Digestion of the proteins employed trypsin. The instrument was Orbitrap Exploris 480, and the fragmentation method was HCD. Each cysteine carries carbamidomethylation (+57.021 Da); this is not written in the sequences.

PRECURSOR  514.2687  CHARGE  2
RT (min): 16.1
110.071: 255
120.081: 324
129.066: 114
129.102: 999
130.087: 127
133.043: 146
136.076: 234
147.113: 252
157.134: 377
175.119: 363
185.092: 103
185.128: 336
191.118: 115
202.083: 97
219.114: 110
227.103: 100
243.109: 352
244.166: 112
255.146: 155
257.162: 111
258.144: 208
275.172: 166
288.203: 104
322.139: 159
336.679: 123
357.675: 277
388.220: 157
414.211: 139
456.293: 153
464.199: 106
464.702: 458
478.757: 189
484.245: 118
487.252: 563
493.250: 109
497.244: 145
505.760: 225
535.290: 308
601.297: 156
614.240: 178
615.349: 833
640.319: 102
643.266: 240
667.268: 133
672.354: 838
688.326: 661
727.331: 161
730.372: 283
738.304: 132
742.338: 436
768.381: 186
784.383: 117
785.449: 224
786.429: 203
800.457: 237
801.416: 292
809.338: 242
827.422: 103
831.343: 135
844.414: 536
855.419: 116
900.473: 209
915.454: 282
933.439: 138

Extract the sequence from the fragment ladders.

The precursor is at m/z 514.2687, its charge is 2+, and its neutral mass is 1026.523 Da.

y ladder as read from the C-terminus, with water plus a proton (19.018) as the base:
y1 147.113: +128.095 = K
y2 244.166: +97.053 = P
y4 388.220: +144.054 = perhaps G + S (order unknown)
y5 535.290: +147.070 = F
y6 672.354: +137.064 = H
Spacing between the final y ion and MH+: 355.18 = an unread stretch

b series | from N-terminus | start H+ (1.007):
b(n) 129.066: +128.059 = perhaps Q, or A + G (order unknown)
b(n) 243.109: +114.043 = N
b(n) 493.250: +250.141 = perhaps H + L/I (order unknown)
b(n) 640.319: +147.069 = F
b(n) 784.383: +144.064 = perhaps G + S (order unknown)
(MH+ - H2O) less the final b ion: 225.14 = perhaps K + P (order unknown)

b 243.109 plus y 672.354 differs from the neutral mass plus two protons by 113.07 = L/I

So far the sequence reads [gap 128.059]NLHF[gap 144.064]PK, with masses in place of the unread parts. Mass does not tell L from I, so L stands for either.

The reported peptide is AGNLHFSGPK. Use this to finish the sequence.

AG weighs 128.059, for the gap of 128.059.
SG weighs 144.053, for the gap of 144.064.
Total: 1026.525 Da calculated, 1026.523 Da from the precursor.

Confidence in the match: 0.99
Identified fragments: 147.113 [y1+], 244.166 [y2+], 388.220 [y4+], 535.290 [y5+], 672.354 [y6+], 336.679 [y6++], 478.757 [y9++], 129.066 [b2+], 243.109 [b3+], 493.250 [b5+], 640.319 [b6+], 784.383 [b8+], 129.102 [y1-H2O+], 130.087 [y1-NH3+], 505.760 [precursor-NH3++], 110.071 [Imm-H], 120.081 [Imm-F]